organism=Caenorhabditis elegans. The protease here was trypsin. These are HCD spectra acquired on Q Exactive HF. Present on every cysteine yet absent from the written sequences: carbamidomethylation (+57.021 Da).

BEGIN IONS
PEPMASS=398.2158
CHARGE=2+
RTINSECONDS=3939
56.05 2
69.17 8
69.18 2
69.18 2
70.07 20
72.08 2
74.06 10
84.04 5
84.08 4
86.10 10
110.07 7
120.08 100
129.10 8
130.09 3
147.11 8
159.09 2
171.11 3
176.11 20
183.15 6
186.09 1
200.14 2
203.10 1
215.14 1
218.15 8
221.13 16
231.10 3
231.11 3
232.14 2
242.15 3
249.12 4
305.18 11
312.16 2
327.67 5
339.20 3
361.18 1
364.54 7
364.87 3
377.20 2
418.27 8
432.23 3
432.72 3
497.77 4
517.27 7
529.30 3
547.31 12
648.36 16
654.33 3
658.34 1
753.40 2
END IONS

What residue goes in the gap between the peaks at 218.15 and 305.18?
A difference of 87.03 is observed; it matches serine (S), residue mass 87.03.

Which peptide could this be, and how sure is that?
1. FTELSAK: 99%

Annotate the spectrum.
120.08 imm. F | 221.13 a2 | 648.36 y6 | 547.31 y5 | 305.18 y3 | 74.06 imm. T | 86.10 imm. L/I | 218.15 y2 | 129.10 y1-H2O | 418.27 y4 | 147.11 y1 | 84.04 imm. E-H2O | 84.08 imm. K-NH3 | 249.12 b2 | 231.10 internal TE | 529.30 y5-H2O | 231.11 b2-H2O | 130.09 y1-NH3 | 200.14 y2-H2O | 203.10 internal TE-CO
Likely also present: TPIQVHGVEGR/3 at m/z 398.22, with 232.14 y2 | 361.18 y3 | 517.27 y5 | 654.33 y6 | 753.40 y7